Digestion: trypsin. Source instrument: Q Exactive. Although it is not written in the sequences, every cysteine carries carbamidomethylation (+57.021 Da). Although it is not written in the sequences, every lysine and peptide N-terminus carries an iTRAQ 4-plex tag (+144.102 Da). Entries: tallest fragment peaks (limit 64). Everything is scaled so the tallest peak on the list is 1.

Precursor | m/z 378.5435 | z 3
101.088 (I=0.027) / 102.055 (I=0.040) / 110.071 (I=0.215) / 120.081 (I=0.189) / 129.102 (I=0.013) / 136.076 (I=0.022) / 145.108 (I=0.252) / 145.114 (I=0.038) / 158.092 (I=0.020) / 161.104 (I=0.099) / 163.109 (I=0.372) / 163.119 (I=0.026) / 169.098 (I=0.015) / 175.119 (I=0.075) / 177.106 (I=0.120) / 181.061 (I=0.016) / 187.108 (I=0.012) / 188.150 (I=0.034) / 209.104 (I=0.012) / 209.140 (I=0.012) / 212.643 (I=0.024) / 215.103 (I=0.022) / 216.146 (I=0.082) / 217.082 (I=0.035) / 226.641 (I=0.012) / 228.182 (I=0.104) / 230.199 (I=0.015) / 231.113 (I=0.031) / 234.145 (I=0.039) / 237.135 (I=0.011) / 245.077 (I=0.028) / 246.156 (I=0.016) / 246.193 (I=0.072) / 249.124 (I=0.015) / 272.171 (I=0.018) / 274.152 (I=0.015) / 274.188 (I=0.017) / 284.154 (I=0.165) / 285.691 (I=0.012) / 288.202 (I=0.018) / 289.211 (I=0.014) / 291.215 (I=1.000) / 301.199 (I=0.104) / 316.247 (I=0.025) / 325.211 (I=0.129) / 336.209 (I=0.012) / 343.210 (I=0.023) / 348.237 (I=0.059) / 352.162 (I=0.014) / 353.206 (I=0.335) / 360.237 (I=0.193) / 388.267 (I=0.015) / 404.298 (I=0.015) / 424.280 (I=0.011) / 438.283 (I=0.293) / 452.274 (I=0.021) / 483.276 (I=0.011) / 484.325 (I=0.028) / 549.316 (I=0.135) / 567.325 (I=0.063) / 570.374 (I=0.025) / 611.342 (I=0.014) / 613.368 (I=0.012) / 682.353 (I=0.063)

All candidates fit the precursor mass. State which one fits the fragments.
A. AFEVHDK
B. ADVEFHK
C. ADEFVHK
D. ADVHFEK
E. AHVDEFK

E. Matched b and y ions: 2 for A, 2 for B, 2 for C, 4 for D and 10 for E.

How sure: 0.99
Assignments: 291.215 [y1]; 353.206 [b2]; 438.283 [y2]; 145.108 [intact tag]; 110.071 [imm. H]; 120.081 [imm. F]; 284.154 [b4 2+]; 549.316 [y3-H2O]; 325.211 [a2]; 177.106 [b2 2+]; 216.146 [b1]; 567.325 [y3]; 682.353 [y4]; 102.055 [imm. E]; 217.082 [internal DE-CO]; 188.150 [a1]; 245.077 [internal DE]; 215.103 [internal VD]; 452.274 [b3]; 274.188 [y1-NH3]; 352.162 [internal HVD]; 187.108 [internal VD-CO]; 209.140 [internal HV-CO]; 226.641 [b3 2+]; 424.280 [a3]; 237.135 [internal HV]